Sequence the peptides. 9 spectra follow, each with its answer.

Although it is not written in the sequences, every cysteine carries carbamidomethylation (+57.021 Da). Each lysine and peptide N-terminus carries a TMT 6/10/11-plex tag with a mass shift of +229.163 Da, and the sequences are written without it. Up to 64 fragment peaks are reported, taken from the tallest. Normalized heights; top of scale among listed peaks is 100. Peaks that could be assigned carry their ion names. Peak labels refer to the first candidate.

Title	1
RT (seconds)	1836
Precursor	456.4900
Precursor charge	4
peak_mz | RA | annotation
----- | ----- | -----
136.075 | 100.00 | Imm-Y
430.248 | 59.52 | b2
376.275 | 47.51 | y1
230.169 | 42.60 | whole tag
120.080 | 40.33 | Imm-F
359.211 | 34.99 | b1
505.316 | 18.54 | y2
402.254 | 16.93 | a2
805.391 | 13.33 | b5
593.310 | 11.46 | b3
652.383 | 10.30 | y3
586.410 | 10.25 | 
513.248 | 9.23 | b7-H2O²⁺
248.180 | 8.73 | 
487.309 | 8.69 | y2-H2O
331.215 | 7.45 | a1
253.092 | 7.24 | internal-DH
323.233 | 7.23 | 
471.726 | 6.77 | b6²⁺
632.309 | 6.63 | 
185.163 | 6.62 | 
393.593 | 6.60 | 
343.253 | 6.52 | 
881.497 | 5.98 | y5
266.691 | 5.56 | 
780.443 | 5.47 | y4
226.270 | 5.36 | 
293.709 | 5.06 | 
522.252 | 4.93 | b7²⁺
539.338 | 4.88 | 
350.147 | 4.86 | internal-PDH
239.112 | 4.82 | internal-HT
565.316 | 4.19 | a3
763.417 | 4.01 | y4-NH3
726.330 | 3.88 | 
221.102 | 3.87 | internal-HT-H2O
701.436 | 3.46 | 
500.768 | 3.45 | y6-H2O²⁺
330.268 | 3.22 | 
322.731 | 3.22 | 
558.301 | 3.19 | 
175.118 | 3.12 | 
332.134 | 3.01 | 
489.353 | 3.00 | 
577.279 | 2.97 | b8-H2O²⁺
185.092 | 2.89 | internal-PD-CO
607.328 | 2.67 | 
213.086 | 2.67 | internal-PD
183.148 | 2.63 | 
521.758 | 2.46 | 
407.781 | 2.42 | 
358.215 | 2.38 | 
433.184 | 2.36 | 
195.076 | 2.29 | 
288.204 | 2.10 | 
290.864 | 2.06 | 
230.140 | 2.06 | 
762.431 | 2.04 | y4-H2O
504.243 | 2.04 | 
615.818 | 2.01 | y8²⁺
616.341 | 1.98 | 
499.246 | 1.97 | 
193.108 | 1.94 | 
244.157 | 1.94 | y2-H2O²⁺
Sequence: EAYPDHTQFEK - 0.99

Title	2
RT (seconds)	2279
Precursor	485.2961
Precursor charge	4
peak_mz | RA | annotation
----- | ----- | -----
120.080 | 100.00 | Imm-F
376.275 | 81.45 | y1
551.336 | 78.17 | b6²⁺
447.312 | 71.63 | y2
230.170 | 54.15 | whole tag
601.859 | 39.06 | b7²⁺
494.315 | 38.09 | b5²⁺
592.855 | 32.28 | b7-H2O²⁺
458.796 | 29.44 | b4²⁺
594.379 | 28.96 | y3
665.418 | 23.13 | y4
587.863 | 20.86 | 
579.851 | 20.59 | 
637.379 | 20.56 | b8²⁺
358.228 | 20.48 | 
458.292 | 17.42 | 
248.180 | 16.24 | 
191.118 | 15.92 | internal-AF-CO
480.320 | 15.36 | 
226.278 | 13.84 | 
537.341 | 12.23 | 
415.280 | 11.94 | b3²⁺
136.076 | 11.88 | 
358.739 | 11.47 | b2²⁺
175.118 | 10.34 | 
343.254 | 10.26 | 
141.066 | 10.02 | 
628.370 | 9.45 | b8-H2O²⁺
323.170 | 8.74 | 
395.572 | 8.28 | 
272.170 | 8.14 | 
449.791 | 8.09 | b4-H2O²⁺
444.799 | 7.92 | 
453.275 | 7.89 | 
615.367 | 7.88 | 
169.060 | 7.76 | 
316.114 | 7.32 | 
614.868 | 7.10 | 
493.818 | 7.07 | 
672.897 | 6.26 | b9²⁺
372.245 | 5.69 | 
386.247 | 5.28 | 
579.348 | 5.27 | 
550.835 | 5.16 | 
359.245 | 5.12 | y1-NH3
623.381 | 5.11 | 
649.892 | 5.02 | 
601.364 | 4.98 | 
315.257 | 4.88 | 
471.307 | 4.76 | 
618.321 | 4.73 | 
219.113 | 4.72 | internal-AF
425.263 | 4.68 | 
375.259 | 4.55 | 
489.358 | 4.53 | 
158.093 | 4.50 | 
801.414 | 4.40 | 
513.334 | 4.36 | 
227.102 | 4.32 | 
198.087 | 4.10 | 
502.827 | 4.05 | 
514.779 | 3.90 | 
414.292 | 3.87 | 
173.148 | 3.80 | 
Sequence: KELSANTAAFAK - 0.99

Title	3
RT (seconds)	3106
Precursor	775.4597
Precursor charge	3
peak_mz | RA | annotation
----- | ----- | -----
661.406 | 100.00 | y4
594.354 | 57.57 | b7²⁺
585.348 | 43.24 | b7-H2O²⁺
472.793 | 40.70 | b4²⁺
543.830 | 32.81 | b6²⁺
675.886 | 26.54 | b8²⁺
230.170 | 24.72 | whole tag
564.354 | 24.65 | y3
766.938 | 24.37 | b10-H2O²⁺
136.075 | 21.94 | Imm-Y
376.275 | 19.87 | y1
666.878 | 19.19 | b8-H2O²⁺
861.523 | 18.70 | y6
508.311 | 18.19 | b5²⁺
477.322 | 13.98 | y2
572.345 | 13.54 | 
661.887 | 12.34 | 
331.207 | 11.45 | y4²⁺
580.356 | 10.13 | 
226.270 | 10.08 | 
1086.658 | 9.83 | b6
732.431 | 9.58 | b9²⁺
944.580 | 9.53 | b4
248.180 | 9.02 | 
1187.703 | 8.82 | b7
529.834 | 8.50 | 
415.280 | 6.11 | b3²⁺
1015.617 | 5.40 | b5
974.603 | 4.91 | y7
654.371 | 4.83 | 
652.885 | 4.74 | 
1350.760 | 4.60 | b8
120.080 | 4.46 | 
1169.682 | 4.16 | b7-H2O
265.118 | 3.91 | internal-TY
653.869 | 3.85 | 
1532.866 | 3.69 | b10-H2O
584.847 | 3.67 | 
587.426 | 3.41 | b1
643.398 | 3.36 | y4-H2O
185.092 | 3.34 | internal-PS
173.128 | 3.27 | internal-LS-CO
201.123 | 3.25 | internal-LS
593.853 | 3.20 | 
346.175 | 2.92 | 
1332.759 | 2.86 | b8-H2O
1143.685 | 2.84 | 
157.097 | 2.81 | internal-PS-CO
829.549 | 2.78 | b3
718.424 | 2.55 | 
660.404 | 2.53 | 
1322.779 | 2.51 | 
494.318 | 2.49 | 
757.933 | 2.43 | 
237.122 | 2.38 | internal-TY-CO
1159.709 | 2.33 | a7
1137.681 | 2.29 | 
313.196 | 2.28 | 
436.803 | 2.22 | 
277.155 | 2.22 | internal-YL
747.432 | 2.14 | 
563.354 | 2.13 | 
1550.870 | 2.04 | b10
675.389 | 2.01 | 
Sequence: KLEDAATYLSLPSTK - 0.99

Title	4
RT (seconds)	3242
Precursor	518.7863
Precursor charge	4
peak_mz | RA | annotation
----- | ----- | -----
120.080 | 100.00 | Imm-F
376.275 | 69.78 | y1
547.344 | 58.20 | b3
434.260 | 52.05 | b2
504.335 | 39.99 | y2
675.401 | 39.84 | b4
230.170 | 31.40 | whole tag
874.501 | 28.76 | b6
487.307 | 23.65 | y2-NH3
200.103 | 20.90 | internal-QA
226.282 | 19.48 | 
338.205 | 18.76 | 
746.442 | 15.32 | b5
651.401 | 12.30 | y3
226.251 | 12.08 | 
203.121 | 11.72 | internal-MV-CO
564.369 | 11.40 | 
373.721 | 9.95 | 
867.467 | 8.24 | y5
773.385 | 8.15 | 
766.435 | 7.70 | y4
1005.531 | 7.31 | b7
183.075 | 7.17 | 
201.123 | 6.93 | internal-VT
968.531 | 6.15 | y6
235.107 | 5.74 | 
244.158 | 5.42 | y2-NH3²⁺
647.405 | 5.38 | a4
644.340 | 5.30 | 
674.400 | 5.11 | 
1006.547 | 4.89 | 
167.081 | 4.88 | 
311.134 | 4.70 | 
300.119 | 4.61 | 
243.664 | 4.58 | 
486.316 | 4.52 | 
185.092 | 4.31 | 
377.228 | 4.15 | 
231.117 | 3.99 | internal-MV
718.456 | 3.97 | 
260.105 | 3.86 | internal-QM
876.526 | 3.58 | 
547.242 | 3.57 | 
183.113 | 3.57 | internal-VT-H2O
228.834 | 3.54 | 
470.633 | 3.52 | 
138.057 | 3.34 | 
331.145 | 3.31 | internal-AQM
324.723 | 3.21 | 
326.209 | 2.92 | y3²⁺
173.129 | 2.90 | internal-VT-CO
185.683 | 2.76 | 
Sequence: FGIQAQMVTTDFQK - 0.99

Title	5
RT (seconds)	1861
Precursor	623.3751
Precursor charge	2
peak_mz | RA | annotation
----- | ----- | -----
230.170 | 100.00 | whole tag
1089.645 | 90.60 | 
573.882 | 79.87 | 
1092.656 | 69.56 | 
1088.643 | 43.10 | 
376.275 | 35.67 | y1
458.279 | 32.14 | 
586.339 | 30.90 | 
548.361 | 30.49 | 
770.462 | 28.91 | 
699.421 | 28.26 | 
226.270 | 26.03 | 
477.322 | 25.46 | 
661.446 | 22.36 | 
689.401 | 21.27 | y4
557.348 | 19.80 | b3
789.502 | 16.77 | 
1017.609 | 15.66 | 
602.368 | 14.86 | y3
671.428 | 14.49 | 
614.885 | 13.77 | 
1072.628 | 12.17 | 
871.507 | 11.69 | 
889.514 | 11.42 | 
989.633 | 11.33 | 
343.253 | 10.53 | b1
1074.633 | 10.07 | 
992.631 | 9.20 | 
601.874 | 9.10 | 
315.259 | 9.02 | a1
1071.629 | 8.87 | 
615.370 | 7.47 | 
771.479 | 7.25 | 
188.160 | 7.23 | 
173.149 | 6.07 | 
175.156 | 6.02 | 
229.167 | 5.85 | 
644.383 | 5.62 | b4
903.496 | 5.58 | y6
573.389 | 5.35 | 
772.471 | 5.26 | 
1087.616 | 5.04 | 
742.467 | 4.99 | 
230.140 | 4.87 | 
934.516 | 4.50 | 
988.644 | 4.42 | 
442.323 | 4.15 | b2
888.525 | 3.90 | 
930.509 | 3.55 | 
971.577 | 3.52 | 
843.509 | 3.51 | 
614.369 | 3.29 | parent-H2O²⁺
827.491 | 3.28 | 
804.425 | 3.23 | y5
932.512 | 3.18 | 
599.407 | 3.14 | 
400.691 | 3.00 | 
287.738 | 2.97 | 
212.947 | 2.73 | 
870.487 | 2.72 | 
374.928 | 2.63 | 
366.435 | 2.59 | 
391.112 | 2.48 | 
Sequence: IVDSPEK - 0.90

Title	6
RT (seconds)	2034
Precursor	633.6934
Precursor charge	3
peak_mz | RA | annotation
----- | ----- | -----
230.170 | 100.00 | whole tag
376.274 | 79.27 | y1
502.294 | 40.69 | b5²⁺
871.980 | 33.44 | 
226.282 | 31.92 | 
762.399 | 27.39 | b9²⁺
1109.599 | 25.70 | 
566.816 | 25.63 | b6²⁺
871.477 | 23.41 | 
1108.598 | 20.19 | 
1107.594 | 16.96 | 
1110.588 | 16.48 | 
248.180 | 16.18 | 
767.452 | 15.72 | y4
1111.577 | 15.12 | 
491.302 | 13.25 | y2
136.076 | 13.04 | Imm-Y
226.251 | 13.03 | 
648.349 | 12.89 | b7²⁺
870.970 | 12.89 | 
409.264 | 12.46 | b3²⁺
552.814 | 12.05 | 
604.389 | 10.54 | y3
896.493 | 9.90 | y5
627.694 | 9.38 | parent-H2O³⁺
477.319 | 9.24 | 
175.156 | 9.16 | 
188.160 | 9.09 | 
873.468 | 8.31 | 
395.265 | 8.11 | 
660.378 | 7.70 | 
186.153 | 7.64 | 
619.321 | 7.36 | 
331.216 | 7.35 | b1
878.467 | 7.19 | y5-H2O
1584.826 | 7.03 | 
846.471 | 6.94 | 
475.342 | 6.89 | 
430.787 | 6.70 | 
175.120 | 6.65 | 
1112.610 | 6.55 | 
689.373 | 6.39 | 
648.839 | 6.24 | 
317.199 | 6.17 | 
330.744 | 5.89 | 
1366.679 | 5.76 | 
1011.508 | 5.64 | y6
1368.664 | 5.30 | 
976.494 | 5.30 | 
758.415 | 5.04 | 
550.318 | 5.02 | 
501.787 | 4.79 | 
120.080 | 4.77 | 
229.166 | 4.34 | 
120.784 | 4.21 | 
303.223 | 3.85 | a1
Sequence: TKEADEYLDK - 0.99

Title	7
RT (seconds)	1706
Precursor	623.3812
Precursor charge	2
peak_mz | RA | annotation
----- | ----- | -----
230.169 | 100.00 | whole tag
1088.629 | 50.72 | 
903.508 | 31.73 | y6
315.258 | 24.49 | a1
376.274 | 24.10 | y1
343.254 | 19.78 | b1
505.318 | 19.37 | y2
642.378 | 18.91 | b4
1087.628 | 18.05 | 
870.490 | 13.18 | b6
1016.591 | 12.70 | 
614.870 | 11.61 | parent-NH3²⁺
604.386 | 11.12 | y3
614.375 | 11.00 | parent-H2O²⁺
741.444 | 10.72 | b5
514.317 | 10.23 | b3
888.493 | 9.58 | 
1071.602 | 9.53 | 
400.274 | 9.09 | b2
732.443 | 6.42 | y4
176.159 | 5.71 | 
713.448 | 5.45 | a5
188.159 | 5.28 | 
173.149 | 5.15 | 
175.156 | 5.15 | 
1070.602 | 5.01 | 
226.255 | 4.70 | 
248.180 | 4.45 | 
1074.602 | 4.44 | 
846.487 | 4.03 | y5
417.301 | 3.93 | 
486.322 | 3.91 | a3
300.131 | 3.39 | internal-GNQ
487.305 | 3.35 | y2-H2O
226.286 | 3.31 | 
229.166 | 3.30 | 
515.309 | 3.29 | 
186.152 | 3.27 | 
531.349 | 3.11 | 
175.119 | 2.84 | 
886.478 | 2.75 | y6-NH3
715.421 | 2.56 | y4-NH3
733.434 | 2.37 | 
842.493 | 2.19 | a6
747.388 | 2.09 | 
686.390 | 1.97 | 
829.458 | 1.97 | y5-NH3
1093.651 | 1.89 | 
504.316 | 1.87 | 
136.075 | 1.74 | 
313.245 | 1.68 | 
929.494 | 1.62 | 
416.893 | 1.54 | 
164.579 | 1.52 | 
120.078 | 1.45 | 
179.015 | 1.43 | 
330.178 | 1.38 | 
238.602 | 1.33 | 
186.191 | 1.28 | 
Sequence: IGNQVEK - 0.99

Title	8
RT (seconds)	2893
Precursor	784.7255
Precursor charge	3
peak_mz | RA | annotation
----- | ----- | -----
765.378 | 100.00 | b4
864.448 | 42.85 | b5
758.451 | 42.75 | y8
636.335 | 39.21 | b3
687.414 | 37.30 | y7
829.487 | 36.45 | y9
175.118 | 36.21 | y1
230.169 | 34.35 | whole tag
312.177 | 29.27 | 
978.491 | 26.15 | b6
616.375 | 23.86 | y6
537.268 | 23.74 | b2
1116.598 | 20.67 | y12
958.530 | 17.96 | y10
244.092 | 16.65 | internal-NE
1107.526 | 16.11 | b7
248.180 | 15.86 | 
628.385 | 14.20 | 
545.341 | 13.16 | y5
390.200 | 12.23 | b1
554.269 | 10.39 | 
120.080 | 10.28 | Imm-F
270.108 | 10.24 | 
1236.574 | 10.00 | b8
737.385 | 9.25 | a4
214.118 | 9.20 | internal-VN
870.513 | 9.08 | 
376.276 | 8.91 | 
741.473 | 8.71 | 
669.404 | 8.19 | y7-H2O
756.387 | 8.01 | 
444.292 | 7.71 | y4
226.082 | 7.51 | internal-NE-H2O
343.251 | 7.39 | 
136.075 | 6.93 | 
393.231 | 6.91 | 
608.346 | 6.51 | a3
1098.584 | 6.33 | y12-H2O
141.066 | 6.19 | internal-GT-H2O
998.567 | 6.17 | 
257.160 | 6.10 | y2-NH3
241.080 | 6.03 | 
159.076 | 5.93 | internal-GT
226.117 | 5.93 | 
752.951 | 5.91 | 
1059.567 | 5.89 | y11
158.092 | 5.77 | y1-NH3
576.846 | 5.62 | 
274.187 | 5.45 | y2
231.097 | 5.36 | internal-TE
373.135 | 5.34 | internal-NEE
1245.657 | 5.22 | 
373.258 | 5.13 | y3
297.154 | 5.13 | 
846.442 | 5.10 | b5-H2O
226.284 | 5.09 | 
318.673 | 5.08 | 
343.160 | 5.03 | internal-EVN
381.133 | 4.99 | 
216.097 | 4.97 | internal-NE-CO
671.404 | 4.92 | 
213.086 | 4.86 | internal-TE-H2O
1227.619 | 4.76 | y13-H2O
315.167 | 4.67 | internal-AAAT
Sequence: CFVEVNEEGTEAAAATAVVR - 0.99

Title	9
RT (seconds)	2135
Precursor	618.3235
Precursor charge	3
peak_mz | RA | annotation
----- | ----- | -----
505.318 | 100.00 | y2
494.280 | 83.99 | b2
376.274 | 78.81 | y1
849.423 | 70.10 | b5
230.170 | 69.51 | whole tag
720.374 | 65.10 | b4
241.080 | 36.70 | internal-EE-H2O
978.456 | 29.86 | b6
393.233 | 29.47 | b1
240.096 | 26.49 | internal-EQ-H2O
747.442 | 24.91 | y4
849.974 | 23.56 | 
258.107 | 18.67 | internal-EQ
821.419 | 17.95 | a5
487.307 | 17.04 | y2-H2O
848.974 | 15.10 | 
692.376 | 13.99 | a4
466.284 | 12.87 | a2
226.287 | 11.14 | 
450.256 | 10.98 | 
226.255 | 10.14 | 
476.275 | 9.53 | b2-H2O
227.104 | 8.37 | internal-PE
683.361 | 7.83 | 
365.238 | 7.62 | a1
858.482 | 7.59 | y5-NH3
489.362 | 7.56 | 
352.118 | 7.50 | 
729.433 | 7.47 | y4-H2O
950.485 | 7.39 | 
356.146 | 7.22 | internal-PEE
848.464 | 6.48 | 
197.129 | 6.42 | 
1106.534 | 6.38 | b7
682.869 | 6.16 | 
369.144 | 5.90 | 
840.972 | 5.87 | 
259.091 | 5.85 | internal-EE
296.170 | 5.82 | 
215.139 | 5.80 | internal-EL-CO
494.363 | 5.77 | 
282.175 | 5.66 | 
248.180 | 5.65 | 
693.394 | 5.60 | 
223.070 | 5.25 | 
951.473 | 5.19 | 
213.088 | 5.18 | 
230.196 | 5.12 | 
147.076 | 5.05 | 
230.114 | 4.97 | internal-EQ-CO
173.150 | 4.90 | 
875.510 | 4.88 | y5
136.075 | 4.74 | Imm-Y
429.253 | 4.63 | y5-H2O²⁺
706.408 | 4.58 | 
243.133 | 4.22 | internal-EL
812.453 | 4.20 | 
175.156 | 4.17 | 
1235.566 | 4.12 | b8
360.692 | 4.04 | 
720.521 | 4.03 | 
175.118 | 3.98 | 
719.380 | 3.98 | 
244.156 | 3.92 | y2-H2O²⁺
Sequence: YTPEEEQELEK - 0.99

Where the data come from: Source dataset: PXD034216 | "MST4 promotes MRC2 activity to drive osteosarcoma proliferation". Biological source: Homo sapiens. Sample conditions: strain: SaOS-2; material: osteosarcoma cells; tmt mix: MST4 overexpression and empty vector control, three replicates each. For digestion, trypsin was used. The mass spectrometer used was Orbitrap Fusion, with HCD as the fragmentation method.